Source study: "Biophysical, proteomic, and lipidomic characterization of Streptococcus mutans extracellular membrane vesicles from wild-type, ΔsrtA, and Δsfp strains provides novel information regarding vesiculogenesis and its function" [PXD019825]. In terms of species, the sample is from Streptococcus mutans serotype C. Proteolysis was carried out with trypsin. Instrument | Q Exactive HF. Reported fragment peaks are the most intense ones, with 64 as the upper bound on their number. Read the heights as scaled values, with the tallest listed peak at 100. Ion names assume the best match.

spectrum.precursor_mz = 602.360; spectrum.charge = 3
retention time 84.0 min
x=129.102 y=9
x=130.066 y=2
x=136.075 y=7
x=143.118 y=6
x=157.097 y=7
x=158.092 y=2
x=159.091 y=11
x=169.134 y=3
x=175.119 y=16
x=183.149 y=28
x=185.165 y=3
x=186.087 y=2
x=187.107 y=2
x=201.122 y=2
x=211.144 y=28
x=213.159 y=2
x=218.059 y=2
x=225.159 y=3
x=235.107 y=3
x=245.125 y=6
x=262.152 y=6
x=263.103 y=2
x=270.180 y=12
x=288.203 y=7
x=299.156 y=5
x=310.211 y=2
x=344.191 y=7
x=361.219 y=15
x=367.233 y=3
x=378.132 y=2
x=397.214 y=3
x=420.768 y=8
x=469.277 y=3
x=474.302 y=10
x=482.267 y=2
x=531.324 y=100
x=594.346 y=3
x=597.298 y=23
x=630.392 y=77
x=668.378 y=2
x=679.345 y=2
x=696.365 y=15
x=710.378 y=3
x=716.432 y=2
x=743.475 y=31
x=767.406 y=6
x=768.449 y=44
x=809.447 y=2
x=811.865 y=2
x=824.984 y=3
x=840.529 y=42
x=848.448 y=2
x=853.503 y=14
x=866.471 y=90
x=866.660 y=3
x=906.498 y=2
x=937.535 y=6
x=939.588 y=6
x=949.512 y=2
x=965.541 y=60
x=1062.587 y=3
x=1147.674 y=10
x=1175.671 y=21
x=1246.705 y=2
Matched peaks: a2 = 129.102, b2 = 157.097, y1-17 = 158.092, y1 = 175.119, LP-28 internal = 183.149, LV-28 internal = 185.165, VS internal = 187.107, LP internal = 211.144, LV internal = 213.159, y2-17 = 245.125, y2 = 262.152, b3 = 270.180, LPV internal = 310.211, y3-17 = 344.191, y3 = 361.219, b4 = 367.233, y8^2 = 420.768, y4 = 474.302, y5 = 531.324, PVRED internal = 597.298, y6 = 630.392, PVREDV internal = 696.365, y7 = 743.475, y14^2 = 768.449, y15^2 = 824.984, y8 = 840.529, y16^2 = 853.503, b8 = 866.471, y9 = 939.588, b9 = 965.541, b10 = 1062.587, a11 = 1147.674, b11 = 1175.671
Likeliest peptide: VGLPVREDVPLVGIVSR
Chance of being right: 99%
Modifications: none
Molecular formula: C81H141N23O23
Monoisotopic mass: 1804.0571 Da
Matched intensity: 87%
Backbone bonds with an ion: 13 of 16
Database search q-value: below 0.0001
Protein's organism: Streptococcus mutans
Precursor neutral mass: 1804.058 Da
Stretches of unproven order: V5-D8